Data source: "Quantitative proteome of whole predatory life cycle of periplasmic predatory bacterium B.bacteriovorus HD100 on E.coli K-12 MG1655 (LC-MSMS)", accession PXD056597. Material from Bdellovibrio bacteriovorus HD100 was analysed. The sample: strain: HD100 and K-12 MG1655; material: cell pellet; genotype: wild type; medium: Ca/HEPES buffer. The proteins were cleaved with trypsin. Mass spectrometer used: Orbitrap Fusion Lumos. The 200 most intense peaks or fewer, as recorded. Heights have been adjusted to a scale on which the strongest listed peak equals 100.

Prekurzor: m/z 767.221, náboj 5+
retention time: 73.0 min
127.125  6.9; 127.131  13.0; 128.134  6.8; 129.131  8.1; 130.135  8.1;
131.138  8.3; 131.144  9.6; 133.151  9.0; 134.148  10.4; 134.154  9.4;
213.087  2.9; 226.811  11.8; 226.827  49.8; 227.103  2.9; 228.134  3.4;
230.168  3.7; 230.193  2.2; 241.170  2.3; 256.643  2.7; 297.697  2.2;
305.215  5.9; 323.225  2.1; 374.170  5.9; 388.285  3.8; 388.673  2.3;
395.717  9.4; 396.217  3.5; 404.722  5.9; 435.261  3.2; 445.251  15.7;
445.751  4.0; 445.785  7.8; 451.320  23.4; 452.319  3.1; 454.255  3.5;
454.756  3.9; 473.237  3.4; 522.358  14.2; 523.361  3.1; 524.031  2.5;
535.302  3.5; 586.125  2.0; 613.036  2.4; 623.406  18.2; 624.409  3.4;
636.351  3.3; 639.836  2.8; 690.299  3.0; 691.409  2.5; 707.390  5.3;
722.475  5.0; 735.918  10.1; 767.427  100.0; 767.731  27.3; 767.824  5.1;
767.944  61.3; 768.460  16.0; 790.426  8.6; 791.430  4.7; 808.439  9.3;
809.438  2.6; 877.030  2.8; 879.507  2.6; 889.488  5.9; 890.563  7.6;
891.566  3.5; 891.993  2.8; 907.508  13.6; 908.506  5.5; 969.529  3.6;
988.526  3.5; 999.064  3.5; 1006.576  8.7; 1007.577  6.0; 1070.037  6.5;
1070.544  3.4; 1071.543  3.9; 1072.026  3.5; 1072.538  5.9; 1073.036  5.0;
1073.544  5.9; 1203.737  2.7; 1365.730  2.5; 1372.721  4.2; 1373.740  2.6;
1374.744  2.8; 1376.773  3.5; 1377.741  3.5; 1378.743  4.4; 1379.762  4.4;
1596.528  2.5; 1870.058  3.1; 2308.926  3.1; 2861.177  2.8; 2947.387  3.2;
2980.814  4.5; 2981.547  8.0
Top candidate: (+304.21)-TETATVVQETPEFVDEGAK(+304.21)ETAPAVTAK(+304.21) [strong, 90%]
Monoisotopic mass: 3831.0611 Da
Share of listed intensity explained: 36%
From protein: Uncharacterized protein (Bd0214, Q6MR82)
Neutral mass: 3831.069 Da
Order not fixed by the main ion series: T1-E2, Q8-A22, P23-A24
Annotation:
tag reporter	127.125
tag reporter	127.131
tag reporter	128.134
tag reporter	129.131
tag reporter	130.135
tag reporter	131.138
tag reporter	131.144
tag reporter	133.151
tag reporter	134.148
tag reporter	134.154
whole tag	305.215
internal-PEF	374.170
y6 2+	445.785
y1	451.320
y1 iso1	452.319
internal-PEFV	473.237
y2	522.358
y2 iso1	523.361
b2	535.302
y3	623.406
y3 iso1	624.409
b3	636.351
b4	707.390
y4	722.475
b5-H2O	790.426
b5-H2O iso1	791.430
b5	808.439
b5 iso1	809.438
a6	879.507
b6-H2O	889.488
y6	890.563
y6 iso1	891.566
b6	907.508
b6 iso1	908.506
b7	1006.576
b7 iso1	1007.577